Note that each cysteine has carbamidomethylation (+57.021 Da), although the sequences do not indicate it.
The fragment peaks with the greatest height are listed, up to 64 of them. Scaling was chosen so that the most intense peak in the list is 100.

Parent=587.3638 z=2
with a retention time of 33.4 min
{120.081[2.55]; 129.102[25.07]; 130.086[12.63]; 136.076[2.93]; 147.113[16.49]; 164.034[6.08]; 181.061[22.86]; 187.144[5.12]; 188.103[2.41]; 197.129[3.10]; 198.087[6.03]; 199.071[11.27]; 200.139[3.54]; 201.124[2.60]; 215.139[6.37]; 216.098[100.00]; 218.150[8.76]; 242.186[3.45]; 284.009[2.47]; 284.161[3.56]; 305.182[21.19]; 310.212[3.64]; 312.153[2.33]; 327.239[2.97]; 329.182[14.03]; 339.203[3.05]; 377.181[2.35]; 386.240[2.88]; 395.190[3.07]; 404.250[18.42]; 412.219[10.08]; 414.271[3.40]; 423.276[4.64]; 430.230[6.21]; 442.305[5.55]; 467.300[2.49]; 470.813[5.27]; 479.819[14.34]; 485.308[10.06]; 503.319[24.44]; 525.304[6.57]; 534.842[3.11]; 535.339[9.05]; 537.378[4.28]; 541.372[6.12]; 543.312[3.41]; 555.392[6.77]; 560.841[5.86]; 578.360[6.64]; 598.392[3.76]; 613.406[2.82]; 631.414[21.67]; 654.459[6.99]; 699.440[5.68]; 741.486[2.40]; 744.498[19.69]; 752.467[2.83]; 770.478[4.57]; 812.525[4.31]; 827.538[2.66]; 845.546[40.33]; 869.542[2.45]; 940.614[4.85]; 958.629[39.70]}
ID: SQLTLKVVSAK
P(correct): 0.99
Alternative assignments: none in contention
Modifications: none; Chemical formula: C52H96N14O16; Calculated mass: 1172.7129 Da; Precursor error: +0.1 ppm
Labelled peaks: 129.102 y1-H2O, 130.086 y1-NH3, 147.113 y1, 187.144 internal LT-CO, 188.103 a2, 197.129 internal LT-H2O, 198.087 b2-H2O, 199.071 b2-NH3, 200.139 y2-H2O, 201.124 y2-NH3, 215.139 internal LT, 216.098 b2, 218.150 y2, 242.186 internal LK, 305.182 y3, 312.153 b3-NH3, 327.239 internal KVV, 329.182 b3, 386.240 y4-H2O, 404.250 y4, 412.219 b4-H2O, 414.271 y8-H2O++, 423.276 y8++, 430.230 b4, 442.305 internal TLKV, 470.813 y9-H2O++, 479.819 y9++, 485.308 y5-H2O, 503.319 y5, 525.304 b5-H2O, 534.842 y10-H2O++, 535.339 y10-NH3++, 543.312 b5, 578.360 precursor-H2O++, 613.406 y6-H2O, 631.414 y6, 744.498 y7, 752.467 b7-H2O, 770.478 b7, 827.538 y8-H2O, 845.546 y8, 869.542 b8, 940.614 y9-H2O, 958.629 y9

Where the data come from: The origin of the sample is Homo sapiens. Proteins were cut into peptides with trypsin. The peptide ions were fragmented by HCD.